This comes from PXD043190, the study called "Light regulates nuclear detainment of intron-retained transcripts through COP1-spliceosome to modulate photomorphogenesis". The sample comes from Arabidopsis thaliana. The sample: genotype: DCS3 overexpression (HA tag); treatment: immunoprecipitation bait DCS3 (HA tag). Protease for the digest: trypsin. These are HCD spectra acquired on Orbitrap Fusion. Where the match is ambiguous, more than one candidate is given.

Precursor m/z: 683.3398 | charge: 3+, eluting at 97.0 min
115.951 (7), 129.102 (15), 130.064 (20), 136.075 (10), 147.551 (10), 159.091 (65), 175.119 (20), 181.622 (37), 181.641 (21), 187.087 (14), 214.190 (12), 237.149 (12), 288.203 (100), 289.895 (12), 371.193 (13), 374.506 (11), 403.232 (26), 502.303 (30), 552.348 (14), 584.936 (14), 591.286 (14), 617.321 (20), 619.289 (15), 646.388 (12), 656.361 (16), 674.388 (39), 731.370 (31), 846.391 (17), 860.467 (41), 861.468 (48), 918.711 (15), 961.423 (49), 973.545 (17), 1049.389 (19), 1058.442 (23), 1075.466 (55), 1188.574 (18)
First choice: KILN(+0.98)GFWLNDDNDVDLR (fairly confident, 90%)
Modifications: deamidation on N4 | Formula: C91H138N24O30 | Error: -1.7 ppm | Matched intensity: 61% | Precursor neutral mass: 2046.998 Da
Explained peaks:
| m/z | ion |
|---|---|
| 159.091 | immonium W |
| 175.119 | y1 |
| 214.190 | a2 |
| 288.203 | y2 |
| 403.232 | y3 |
| 502.303 | y4 |
| 617.321 | y5 |
| 646.388 | a6 |
| 674.388 | b6 |
| 731.370 | y6 |
| 846.391 | y7 |
| 860.467 | b7 |
| 961.423 | y8 |
| 973.545 | b8 |
| 1058.442 | y9-NH3 |
| 1075.466 | y9 |